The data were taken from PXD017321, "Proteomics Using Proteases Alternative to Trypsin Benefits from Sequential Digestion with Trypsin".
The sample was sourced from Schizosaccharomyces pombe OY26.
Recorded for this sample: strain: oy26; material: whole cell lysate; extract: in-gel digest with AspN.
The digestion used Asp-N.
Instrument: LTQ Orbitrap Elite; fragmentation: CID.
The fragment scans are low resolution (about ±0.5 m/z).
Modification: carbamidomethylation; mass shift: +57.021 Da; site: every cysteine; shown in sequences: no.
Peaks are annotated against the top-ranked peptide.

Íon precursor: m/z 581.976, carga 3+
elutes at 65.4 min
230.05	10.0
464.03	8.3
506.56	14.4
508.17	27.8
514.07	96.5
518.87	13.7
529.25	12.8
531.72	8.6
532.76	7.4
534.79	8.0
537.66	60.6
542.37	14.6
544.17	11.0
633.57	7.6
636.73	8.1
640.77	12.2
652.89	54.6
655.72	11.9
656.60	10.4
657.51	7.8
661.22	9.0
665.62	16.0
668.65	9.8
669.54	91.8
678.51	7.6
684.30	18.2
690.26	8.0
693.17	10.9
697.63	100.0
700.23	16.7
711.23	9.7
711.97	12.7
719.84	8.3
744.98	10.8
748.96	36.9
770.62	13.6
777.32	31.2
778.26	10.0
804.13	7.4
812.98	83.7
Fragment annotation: y(3)-18 (230.05) | b(9)^2+ (464.03) | b(10)^2+ or y(16)-18^3+ (514.07) | b(16)^3+ (518.87) | y(6)-18 (529.25) | y(14)-18^2+ (678.51) | b(14)^2+ (684.30) | b(15)^2+ (748.96) | b(16)^2+ (777.32) | b(17)-18^2+ (804.13) | b(17)^2+ (812.98)
Possible sequences:
1) DAPSLKKADTGIAVEGAT | 90%
Molecular formula: C74H126N20O28
Theoretical neutral mass: 1742.9050 Da
Bonds covered: 5 of 17
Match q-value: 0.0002
Species: Schizosaccharomyces pombe
Observed mass: 1742.906 Da
Stretches of unproven order: D1-D9, T10-V14